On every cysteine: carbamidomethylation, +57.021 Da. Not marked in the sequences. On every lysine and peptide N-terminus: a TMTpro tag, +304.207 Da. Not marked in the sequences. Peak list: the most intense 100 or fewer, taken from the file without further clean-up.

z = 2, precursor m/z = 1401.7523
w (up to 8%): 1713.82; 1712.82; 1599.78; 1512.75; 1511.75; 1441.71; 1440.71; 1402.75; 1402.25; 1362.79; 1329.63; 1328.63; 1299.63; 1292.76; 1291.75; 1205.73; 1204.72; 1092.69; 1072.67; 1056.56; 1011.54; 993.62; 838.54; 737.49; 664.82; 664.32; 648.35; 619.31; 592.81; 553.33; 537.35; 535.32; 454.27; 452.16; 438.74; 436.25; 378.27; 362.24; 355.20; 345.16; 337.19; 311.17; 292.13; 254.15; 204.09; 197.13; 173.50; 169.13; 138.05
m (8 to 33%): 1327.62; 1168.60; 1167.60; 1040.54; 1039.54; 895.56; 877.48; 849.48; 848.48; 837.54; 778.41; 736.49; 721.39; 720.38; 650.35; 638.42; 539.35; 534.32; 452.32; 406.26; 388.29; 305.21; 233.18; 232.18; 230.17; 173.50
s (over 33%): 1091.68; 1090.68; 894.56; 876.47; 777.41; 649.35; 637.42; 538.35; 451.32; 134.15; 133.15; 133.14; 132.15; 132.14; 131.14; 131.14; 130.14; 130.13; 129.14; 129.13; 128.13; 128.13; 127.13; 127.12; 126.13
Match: TQDAGVYQCLASNPVGTVVSK - 99%
Mods: only the fixed ones | Formula: C109[13C]14H202N28[15N]4O39S | Mass error: +0.8 ppm | Share of listed intensity explained: 93% | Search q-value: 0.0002 | Source protein: Contactin-2 (Cntn2, P22063) | Residues: 105-125 | Protein's organism: Rattus norvegicus | Neutral mass: 2801.490 Da | Order not shown by the fragments: none
Fragment annotation:
- tag reporter, 126.13
- tag reporter, 127.12
- tag reporter, 127.13
- tag reporter, 128.13
- tag reporter, 128.13
- tag reporter, 129.13
- tag reporter, 129.14
- tag reporter, 130.13
- tag reporter, 130.14
- tag reporter, 131.14
- tag reporter, 131.14
- tag reporter, 132.14
- tag reporter, 132.15
- tag reporter, 133.14
- tag reporter, 133.15
- tag reporter, 134.15
- int. PV-CO, 169.13
- int. PV, 197.13
- int. PVG, 254.15
- int. YQ, 292.13
- whole tag, 305.21
- int. NPV, 311.17
- int. CLA, 345.16
- int. PVGT, 355.20
- a1+, 378.27
- b1+, 406.26
- y1+, 451.32
- int. YQC, 452.16
- y1+ isotope, 452.32
- int. PVGTV, 454.27
- b2+, 534.32
- b2+ isotope, 535.32
- y2+, 538.35
- y2+ isotope, 539.35
- int. PVGTVV, 553.33
- y3+, 637.42
- y3+ isotope, 638.42
- b3+, 649.35
- b3+ isotope, 650.35
- b4+, 720.38
- b4+ isotope, 721.39
- y4+, 736.49
- y4+ isotope, 737.49
- b5+, 777.41
- b5+ isotope, 778.41
- y5+, 837.54
- y5+ isotope, 838.54
- a6+, 848.48
- a6+ isotope, 849.48
- b6+, 876.47
- b6+ isotope, 877.48
- y6+, 894.56
- y6+ isotope, 895.56
- y7+, 993.62
- a7+, 1011.54
- b7+, 1039.54
- b7+ isotope, 1040.54
- y8-H2O+, 1072.67
- y8+, 1090.68
- y8+ isotope, 1091.68
- y8+ 2nd isotope, 1092.69
- b8+, 1167.60
- b8+ isotope, 1168.60
- y9+, 1204.72
- y9+ isotope, 1205.73
- y10+, 1291.75
- y10+ isotope, 1292.76
- a9+, 1299.63
- b9+, 1327.62
- b9+ isotope, 1328.63
- b9+ 2nd isotope, 1329.63
- y11+, 1362.79
- b10+, 1440.71
- b10+ isotope, 1441.71
- b11+, 1511.75
- b11+ isotope, 1512.75
- b13+, 1712.82
- b13+ isotope, 1713.82

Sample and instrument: The biological source of the sample is Rattus norvegicus. Sample details: material: whole brain. Enzymatic digestion was performed using trypsin. Instrument and fragmentation method: Orbitrap Fusion, HCD.